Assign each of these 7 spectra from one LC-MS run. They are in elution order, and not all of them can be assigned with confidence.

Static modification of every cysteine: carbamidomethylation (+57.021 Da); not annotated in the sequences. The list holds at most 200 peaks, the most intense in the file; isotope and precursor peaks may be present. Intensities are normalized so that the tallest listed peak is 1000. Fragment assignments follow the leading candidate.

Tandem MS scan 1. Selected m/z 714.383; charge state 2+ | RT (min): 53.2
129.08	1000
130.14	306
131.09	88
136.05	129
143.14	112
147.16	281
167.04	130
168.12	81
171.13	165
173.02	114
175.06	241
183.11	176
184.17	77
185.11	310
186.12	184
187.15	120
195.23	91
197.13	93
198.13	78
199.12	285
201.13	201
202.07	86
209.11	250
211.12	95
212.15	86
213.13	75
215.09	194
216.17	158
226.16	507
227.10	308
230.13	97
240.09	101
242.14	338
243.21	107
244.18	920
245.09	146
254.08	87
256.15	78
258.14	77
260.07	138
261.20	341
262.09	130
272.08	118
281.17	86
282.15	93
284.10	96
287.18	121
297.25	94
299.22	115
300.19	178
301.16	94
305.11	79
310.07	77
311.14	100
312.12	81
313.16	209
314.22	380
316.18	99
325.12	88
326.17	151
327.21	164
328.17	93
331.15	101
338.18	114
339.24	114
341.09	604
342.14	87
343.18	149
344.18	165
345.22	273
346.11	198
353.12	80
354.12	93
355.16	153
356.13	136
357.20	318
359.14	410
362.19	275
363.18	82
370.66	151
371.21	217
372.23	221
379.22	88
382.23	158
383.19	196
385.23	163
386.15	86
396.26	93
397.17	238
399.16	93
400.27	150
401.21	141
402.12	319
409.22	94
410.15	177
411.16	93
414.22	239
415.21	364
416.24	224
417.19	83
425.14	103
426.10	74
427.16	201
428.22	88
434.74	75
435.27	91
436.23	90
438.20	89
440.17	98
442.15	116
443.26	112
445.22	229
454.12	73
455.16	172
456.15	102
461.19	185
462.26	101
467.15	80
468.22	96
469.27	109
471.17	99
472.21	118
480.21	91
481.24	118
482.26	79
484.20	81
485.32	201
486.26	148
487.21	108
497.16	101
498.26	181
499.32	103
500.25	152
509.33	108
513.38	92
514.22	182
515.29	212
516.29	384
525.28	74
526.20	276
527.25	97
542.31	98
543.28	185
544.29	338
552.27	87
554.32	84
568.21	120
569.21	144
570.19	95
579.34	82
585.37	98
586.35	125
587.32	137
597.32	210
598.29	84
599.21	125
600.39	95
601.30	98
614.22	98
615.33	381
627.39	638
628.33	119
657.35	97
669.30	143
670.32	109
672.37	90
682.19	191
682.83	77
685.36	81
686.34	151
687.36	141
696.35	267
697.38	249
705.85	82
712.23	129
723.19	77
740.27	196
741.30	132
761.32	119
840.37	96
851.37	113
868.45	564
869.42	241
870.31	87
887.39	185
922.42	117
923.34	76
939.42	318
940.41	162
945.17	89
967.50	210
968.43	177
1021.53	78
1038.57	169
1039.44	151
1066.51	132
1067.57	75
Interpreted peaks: 147.16 y1 | 261.20 y2 | 362.19 y3 | 131.09 b1 | 287.18 b2 | 402.12 b3 | 627.39 b5 | 868.45 b7 | 434.74 b7++ | 967.50 b8 | 1066.51 b9 | 129.08 y1-H2O | 244.18 y2-NH3 | 481.24 b4-H2O | 363.18 y3 M+1 | 628.33 b5 M+1 | 869.42 b7 M+1 | 1067.57 b9 M+1
Proposed sequence: (+43.01)-SRDPQLQVVTNK
Confidence: 70%
Next best: anything else - 30%

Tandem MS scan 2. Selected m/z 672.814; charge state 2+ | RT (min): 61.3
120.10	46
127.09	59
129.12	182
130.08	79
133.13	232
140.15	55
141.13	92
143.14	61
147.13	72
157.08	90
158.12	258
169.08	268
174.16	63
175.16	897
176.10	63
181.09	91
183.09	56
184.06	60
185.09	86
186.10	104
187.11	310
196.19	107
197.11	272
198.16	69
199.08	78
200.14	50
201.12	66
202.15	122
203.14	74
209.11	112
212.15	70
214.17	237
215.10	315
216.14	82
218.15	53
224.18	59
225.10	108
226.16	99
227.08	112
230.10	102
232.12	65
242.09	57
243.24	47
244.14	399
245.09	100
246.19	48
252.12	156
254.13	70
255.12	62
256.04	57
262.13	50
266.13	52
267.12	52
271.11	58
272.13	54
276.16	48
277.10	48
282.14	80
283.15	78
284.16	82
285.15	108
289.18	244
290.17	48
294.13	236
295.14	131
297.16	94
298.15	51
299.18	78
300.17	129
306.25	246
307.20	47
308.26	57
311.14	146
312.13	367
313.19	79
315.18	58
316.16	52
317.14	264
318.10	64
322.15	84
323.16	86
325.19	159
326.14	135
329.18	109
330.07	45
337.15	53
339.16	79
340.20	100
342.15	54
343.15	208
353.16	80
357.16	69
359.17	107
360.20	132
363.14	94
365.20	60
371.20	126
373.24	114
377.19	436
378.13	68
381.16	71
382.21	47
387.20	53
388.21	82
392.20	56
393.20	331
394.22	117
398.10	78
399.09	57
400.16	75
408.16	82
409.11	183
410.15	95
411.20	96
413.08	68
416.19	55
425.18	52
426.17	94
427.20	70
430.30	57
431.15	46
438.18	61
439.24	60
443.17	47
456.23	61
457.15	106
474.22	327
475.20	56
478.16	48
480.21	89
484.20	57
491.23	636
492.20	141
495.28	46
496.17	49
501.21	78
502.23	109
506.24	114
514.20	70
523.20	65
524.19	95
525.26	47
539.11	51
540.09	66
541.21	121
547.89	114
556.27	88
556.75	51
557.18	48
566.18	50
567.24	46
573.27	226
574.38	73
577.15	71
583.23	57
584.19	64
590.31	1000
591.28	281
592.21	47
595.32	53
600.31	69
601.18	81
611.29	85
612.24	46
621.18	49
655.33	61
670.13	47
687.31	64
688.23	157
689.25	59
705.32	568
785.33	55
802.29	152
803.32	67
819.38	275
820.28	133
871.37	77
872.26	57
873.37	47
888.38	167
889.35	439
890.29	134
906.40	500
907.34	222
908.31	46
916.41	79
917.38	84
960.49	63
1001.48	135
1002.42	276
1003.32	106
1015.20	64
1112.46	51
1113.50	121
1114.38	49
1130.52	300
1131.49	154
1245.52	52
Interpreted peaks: nothing assigned
Proposed sequence: none found

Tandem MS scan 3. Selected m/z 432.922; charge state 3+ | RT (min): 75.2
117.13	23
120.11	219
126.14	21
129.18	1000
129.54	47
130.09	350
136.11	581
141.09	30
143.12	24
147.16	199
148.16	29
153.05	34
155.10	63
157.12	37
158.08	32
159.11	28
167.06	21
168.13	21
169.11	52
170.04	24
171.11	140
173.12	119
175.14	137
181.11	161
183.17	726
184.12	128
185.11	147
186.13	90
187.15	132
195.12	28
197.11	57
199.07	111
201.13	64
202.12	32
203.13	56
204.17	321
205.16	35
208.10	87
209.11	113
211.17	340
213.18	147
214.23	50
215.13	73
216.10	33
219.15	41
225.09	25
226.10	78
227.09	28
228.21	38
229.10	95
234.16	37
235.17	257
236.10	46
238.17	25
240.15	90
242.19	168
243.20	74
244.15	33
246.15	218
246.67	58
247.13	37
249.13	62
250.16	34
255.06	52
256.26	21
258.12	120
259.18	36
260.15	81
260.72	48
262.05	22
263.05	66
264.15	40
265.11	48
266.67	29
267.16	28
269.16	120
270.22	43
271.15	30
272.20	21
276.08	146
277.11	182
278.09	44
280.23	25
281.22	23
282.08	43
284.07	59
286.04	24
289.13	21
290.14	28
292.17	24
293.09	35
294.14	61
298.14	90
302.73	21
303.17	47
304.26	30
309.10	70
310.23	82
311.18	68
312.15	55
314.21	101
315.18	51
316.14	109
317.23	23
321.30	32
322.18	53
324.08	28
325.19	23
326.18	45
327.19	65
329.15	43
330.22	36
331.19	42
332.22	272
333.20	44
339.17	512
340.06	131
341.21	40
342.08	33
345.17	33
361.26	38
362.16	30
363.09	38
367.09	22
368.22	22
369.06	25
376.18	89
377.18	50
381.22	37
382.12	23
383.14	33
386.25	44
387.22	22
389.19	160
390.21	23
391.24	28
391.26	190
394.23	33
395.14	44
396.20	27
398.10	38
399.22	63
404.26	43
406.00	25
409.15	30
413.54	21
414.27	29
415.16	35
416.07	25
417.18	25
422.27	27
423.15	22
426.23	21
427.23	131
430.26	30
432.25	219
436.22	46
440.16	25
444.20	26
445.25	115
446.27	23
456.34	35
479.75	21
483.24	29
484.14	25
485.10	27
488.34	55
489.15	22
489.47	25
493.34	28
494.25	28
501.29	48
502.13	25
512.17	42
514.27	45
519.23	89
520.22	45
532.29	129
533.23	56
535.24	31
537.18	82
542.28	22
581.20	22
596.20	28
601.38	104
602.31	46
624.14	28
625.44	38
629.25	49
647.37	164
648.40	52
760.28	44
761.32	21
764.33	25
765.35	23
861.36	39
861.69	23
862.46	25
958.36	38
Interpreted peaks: 147.16 y1 | 204.17 y2 | 332.22 y3 | 445.25 y4 | 532.29 y5 | 647.37 y6 | 211.17 b2 | 339.17 b3 | 436.22 b4 | 537.18 b5 | 129.18 y1-H2O | 187.15 y2-NH3 | 314.21 y3-H2O | 519.23 b5-H2O | 183.17 a2 | 446.27 y4 M+1 | 533.23 y5 M+1 | 648.40 y6 M+1
Proposed sequence: PIQPTLDSLKGK
Confidence: 99%
Next best: none
Organism: Escherichia coli

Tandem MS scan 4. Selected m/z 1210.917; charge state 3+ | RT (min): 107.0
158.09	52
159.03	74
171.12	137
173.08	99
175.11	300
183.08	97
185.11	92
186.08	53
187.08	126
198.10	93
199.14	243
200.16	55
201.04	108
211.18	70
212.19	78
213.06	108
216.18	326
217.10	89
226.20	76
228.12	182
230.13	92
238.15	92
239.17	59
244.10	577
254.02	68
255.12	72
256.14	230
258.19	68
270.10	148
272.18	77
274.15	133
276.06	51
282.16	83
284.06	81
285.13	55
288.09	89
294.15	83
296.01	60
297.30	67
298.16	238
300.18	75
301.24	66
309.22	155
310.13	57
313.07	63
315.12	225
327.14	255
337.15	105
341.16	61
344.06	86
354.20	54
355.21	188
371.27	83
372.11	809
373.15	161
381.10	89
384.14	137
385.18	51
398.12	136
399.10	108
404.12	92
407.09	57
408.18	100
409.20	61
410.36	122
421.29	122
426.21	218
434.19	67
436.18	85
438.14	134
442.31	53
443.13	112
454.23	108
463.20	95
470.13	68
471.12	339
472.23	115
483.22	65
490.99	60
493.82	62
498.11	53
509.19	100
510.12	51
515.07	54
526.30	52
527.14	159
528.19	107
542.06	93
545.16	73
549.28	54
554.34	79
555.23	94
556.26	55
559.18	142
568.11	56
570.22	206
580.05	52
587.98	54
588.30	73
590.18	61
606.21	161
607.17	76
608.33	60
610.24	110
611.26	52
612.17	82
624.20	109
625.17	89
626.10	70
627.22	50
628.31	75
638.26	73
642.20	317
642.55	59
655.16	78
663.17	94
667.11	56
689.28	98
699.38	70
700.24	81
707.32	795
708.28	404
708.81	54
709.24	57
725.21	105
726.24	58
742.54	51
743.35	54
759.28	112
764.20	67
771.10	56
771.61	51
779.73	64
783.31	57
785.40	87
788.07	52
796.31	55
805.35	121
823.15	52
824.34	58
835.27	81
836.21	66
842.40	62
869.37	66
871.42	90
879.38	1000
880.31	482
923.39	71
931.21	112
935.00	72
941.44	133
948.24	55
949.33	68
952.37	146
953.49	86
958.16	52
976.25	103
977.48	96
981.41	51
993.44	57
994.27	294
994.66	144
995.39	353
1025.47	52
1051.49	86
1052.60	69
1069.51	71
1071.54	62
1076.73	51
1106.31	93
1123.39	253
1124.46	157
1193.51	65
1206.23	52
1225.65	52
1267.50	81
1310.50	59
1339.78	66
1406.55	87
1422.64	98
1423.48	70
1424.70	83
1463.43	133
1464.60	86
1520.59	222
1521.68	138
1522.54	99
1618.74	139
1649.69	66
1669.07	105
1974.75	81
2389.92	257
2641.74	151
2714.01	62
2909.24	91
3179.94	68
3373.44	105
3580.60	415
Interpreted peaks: 175.11 y1 | 274.15 y2 | 421.29 y3 | 211.18 y3++ | 549.28 y4 | 606.21 y5 | 707.32 y6 | 879.38 y8 | 994.27 y9 | 1123.39 y10 | 655.16 y12++ | 1406.55 y13 | 1463.43 y14 | 1520.59 y15 | 1649.69 y16 | 244.10 b2 | 372.11 b3 | 471.12 b4 | 570.22 b5 | 398.12 b7++ | 158.09 y1-NH3 | 256.14 y2-H2O | 404.12 y3-NH3 | 588.30 y5-H2O | 689.28 y6-H2O | 805.35 y7-NH3 | 1974.75 y20-H2O | 454.23 b4-NH3 | 1422.64 b14-H2O | 216.18 a2 | 344.06 a3 | 443.13 a4 | 159.03 imm. W | 373.15 b3 M+1 | 472.23 b4 M+1 | 607.17 y5 M+1 | 708.28 y6 M+1 | 880.31 y8 M+1 | 1124.46 y10 M+1 | 1423.48 b14-H2O M+1 | 1464.60 y14 M+1 | 1521.68 y15 M+1
Proposed sequence: GWQVVKPGTVATDTVVNTGAEGGPDAEN(+0.98)GDTGQFVR
Confidence: 99%
Next best: none
Organism: Escherichia coli

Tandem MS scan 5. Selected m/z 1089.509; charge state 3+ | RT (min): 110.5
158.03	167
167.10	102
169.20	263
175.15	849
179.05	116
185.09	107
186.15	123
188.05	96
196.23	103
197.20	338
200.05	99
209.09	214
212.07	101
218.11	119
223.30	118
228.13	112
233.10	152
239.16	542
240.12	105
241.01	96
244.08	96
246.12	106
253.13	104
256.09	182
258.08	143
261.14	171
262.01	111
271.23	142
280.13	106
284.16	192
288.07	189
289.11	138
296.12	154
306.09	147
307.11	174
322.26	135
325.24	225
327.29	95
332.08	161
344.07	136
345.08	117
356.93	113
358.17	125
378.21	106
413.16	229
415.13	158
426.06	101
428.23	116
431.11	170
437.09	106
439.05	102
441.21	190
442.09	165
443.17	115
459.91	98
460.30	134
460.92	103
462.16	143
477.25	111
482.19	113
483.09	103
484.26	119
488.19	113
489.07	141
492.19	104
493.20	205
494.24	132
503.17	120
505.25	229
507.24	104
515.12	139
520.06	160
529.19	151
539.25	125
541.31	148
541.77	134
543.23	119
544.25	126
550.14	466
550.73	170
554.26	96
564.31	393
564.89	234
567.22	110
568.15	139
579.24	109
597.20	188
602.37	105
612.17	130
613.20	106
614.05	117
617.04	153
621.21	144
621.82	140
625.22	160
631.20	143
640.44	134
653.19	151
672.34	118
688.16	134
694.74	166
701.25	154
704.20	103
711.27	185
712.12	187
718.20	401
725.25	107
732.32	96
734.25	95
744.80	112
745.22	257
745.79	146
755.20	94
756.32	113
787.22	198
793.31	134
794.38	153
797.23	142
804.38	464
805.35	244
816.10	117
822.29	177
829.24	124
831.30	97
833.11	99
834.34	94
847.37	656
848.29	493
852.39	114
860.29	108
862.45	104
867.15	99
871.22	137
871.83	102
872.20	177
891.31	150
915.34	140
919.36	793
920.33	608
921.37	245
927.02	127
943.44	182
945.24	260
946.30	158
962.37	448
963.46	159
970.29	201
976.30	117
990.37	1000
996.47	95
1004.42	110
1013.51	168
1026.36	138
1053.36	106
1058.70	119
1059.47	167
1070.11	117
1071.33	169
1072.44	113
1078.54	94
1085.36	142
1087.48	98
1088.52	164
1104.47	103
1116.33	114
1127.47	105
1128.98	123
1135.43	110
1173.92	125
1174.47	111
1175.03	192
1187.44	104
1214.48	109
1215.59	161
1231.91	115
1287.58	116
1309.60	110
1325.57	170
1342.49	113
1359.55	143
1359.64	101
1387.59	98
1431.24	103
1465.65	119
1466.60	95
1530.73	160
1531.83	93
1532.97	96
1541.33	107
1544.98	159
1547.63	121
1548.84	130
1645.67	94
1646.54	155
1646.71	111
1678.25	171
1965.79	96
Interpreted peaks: 175.15 y1 | 288.07 y2 | 505.25 y4 | 718.20 y6 | 847.37 y7 | 962.37 y8 | 1359.55 y11 | 1013.51 y16++ | 1070.11 y17++ | 256.09 b2 | 804.38 b7 | 919.36 b8 | 990.37 b9 | 1127.47 b10 | 564.31 b10++ | 1387.59 b12 | 1547.63 b13 | 550.14 b14+++ | 158.03 y1-NH3 | 488.19 y4-NH3 | 701.25 y6-NH3 | 239.16 b2-NH3 | 296.12 b3-NH3 | 543.23 b5-H2O | 544.25 b5-NH3 | 672.34 b6-NH3 | 228.13 a2 | 460.30 b4 or b8++ | 805.35 b7 M+1 | 963.46 y8 M+1
Proposed sequence: VRGFTQDDAHIFCTEEQIRDEVNGCIR with an M+1 precursor
Confidence: 99%
Next best: none
Organism: Escherichia coli

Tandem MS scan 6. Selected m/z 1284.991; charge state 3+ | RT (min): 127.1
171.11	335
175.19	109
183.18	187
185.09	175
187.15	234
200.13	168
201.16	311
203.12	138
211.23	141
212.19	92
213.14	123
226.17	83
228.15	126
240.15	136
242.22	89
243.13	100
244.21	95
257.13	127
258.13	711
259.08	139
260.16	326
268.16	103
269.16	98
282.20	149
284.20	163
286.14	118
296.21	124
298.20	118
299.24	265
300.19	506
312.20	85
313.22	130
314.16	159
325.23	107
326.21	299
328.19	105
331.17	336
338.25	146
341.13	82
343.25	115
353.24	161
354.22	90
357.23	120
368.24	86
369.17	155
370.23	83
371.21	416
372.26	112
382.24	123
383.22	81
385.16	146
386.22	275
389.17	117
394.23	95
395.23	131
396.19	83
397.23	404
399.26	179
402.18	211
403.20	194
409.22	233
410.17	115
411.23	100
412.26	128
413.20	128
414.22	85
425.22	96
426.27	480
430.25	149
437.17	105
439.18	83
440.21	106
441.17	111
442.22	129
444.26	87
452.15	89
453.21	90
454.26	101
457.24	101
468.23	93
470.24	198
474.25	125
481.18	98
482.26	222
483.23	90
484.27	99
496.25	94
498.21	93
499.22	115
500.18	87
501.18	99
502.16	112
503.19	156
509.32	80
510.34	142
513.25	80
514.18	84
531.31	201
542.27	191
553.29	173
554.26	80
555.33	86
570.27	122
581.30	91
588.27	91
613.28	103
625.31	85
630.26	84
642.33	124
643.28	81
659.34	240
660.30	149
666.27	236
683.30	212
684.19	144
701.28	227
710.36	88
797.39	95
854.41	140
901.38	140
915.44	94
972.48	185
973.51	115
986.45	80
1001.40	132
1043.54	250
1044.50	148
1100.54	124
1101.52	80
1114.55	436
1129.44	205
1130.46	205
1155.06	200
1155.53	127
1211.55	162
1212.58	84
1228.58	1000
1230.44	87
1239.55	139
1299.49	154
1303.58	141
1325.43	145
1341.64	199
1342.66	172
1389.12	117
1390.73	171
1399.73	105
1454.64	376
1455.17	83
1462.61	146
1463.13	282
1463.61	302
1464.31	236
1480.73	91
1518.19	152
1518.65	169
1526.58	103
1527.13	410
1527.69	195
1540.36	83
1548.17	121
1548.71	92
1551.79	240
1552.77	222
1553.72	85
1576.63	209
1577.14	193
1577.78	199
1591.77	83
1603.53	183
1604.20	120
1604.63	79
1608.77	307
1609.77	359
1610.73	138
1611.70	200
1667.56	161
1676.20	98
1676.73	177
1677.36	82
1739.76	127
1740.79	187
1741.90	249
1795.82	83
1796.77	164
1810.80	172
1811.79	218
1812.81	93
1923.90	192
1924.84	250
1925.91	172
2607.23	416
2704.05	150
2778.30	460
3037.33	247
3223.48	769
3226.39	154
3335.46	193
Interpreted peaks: 503.19 y4 | 659.34 y5 | 901.38 y7 | 972.48 y8 | 1043.54 y9 | 1114.55 y10 | 1228.58 y11 | 1341.64 y12 | 1454.64 y13 | 1551.79 y14 | 1608.77 y15 | 1739.76 y16 | 1810.80 y17 | 1923.90 y18 | 1155.06 y21++ | 1389.12 y26++ | 1463.13 y27++ | 1527.13 y28++ | 1576.63 y29++ | 1611.70 y30++ | 1676.20 y31++ | 171.11 b2 | 300.19 b3 | 371.21 b4 | 502.16 b5 | 630.26 b6 | 701.28 b7 | 257.13 y2-H2O | 258.13 y2-NH3 | 513.25 y9-H2O++ | 484.27 b5-H2O | 613.28 b6-NH3 | 683.30 b7-H2O | 1795.82 b17-H2O | 1796.77 b17-NH3 | 642.33 y5-NH3 or y18+++ | 1303.58 y24++ or b25-H2O++ | 372.26 b4 M+1 | 973.51 y8 M+1 | 1044.50 y9 M+1 | 1342.66 y12 M+1 | 1552.77 y14 M+1 | 1609.77 y15 M+1 | 1811.79 y17 M+1 | 1924.84 y18 M+1
Proposed sequence: LGEAMQAVQFGNPAERNDIAMGPLINAAALERVEQK with an M+1 precursor
Confidence: 95%
Next best: none
Organism: Escherichia coli

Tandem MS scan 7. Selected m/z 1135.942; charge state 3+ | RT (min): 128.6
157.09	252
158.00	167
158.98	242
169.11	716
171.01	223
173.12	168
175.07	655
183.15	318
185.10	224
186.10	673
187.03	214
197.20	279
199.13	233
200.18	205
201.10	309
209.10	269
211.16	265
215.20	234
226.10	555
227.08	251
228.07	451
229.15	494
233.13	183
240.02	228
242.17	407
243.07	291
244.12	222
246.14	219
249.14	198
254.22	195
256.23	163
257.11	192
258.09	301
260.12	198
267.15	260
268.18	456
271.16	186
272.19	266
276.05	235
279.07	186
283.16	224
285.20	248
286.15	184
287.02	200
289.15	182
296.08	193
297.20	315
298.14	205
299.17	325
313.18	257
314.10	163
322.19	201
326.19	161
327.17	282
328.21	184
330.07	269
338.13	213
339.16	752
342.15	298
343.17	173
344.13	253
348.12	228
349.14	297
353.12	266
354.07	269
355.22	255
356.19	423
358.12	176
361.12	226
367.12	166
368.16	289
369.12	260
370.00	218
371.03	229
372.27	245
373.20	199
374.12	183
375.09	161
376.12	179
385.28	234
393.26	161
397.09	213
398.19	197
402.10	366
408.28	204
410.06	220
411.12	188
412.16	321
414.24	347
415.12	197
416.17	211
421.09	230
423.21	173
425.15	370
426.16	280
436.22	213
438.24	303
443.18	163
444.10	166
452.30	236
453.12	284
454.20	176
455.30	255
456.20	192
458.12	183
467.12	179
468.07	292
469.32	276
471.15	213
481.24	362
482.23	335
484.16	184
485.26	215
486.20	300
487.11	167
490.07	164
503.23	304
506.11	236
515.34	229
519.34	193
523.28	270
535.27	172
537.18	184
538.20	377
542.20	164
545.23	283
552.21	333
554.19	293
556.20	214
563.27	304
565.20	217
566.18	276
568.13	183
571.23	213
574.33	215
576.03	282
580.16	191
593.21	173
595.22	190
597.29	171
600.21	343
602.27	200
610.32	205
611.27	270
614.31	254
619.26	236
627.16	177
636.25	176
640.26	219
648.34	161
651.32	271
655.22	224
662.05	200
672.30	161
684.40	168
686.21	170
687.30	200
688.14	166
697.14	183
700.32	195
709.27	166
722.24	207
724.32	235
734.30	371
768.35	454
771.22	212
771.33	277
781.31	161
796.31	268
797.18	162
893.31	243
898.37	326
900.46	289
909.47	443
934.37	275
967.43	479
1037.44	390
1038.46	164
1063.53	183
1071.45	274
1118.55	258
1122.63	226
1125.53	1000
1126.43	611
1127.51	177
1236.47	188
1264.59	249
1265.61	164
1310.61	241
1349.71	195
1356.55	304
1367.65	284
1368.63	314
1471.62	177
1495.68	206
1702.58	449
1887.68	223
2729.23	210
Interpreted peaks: 175.07 y1 | 289.15 y2 | 402.10 y3 | 515.34 y4 | 258.09 y4++ | 700.32 y6 | 771.33 y7 | 900.46 y8 | 1125.53 y10 | 563.27 y10++ | 1310.61 y12 | 1367.65 y13 | 684.40 y13++ | 1495.68 y14 | 229.15 b2 | 486.20 b4 | 600.21 b5 | 349.14 b6++ | 909.47 b8 | 455.30 b8++ | 1037.44 b9 | 519.34 b9++ | 576.03 b10++ | 1264.59 b11 | 157.09 y1-H2O | 611.27 y5-H2O | 367.12 b3-H2O | 368.16 b3-NH3 | 201.10 a2 | 768.35 a7 | 1122.63 a10 | 1349.71 a12 or y13-H2O | 1038.46 b9 M+1 | 1126.43 y10 M+1 | 1265.61 b11 M+1
Proposed sequence: DLRTNPVLQLNLANAYLQGGQPQEAANILNR with an M+1 precursor
Confidence: 98%
Next best: none
Organism: Escherichia coli

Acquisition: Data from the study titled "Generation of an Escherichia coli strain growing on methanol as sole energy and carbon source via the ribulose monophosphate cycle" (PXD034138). Sample from Escherichia coli. The study compares the proteome of an ancestral methanol-dependent Escherichia coli strain (BW25113 ΔfrmA ΔtpiA expressing mdh, hps and phi) grown on methanol plus pyruvate with that of an evolved synthetic methylotroph grown on methanol alone. Five biological replicate cultures per strain were harvested at mid-exponential phase and analysed by label-free proteomics. Experimental condition: material: cells. Digested with trypsin. The measurements were made on Orbitrap Fusion Lumos. Fragment tolerance: 0.5 m/z.